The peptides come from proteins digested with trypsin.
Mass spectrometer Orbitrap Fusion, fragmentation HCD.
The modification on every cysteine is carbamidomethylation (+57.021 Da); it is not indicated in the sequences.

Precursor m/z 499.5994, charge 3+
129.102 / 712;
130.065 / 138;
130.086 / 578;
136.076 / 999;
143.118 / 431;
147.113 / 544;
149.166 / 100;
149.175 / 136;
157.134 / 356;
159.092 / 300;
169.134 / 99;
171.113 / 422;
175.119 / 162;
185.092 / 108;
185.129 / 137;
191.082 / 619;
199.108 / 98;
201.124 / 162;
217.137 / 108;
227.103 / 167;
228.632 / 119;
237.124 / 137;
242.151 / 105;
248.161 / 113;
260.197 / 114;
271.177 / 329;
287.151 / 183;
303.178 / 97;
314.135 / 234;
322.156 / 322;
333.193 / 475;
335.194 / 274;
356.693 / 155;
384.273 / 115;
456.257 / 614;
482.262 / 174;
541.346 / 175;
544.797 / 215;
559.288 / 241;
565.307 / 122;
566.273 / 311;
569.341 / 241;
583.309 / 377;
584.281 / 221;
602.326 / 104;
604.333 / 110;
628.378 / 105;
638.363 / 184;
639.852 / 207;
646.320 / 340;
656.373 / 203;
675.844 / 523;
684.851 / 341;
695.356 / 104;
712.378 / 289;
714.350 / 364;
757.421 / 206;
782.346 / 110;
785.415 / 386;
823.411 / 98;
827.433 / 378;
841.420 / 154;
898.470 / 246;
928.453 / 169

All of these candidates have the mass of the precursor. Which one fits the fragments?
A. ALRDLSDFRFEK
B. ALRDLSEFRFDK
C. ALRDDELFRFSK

Candidate B, ALRDLSEFRFDK.

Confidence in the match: firm
Marked peaks:
147.113  y1 +K
565.307  y4 +RFD
712.378  y5 +F
356.693  y5²⁺
841.420  y6 +E
928.453  y7 +S
185.129  b2 +AL
456.257  b4 +RD
228.632  b4²⁺
569.341  b5 +L
656.373  b6 +S
785.415  b7 +E
544.797  b9²⁺ +FR
675.844  b11²⁺ +FD
129.102  y1-H2O
130.086  y1-NH3
695.356  y5-NH3
823.411  y6-H2O
638.363  b6-H2O
157.134  a2
541.346  a5
628.378  a6
757.421  a7
566.273  int FRFD